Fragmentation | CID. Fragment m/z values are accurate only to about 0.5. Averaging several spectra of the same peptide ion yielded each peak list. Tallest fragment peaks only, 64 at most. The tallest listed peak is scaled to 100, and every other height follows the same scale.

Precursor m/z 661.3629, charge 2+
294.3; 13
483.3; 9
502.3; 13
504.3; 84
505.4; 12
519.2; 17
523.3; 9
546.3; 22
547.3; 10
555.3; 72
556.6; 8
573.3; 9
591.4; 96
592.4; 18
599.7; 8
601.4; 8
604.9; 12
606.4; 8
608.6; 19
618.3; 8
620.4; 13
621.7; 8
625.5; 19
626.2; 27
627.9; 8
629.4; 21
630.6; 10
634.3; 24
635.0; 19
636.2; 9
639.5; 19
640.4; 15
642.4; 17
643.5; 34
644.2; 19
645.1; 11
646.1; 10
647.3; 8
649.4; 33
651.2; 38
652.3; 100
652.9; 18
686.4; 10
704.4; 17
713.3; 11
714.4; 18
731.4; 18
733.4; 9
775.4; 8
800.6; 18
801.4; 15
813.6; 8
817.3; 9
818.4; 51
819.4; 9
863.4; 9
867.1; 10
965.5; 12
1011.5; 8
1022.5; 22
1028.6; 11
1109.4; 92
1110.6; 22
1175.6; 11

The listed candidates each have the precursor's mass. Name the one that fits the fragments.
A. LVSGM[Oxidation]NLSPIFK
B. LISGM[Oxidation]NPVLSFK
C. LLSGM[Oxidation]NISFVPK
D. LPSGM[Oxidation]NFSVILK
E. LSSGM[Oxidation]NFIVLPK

Answer A: LVSGM[Oxidation]NLSPIFK. b and y ion matches: 15 for A, 5 for B, 3 for C, 4 for D and 4 for E.

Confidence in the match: confident, 99%
Annotated peaks: [(652.3, "parent-18^2+"), (591.4, "y5"), (1109.4, "y10"), (504.3, "y4"), (555.3, "y10^2+"), (818.4, "y7 or b8"), (1022.5, "y9"), (1110.6, "y10 isotope"), (731.4, "b7"), (592.4, "y5 isotope"), (704.4, "y6"), (294.3, "y2"), (505.4, "y4 isotope"), (604.9, "y11^2+"), (965.5, "y8"), (1175.6, "b11"), (713.3, "b7-18"), (1028.6, "b10"), (686.4, "y6-18"), (573.3, "y5-18"), (483.3, "y8^2+"), (618.3, "b6"), (1011.5, "b10-17")]